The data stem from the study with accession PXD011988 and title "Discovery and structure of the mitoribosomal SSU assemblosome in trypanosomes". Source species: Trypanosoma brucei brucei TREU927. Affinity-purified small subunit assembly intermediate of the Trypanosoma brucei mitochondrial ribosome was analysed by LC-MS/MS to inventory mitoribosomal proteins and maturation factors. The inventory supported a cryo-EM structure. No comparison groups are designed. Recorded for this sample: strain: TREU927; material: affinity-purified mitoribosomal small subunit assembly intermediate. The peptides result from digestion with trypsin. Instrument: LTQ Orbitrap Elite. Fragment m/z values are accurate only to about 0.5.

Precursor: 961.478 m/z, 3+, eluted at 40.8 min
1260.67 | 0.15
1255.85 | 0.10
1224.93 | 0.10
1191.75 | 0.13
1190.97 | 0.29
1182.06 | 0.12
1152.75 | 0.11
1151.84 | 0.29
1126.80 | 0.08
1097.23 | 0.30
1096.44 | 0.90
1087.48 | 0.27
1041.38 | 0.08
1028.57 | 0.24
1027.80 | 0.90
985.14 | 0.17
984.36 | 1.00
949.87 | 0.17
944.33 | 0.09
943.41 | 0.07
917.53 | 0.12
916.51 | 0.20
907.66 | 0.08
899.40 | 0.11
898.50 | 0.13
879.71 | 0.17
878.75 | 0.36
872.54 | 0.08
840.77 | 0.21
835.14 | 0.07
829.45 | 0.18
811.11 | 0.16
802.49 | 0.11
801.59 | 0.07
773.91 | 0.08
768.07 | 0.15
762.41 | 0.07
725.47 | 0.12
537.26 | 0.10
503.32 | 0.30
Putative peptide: YSIAEQHSPLPLTTGVDRDALDEAQR - 0.90
Modifications: none; Formula: C123H196N36O44; Theoretical neutral mass: 2881.4206 Da; Bonds covered: 9 of 25; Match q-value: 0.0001; From protein: Uncharacterized protein (30M24.380, Q586P5); Position in protein: 215-240; Observed mass: 2881.412 Da
Annotated peaks:
503.32  y4
537.26  y9^2
773.91  y14^2 or y21^3
801.59  a7
802.49  y7
829.45  b7
840.77  y23^3
898.50  b8-H2O
916.51  b8
984.36  y18^2
1027.80  y19^2
1041.38  b19^2
1096.44  y20^2
1126.80  b10
1190.97  b22^2
1224.93  y22^2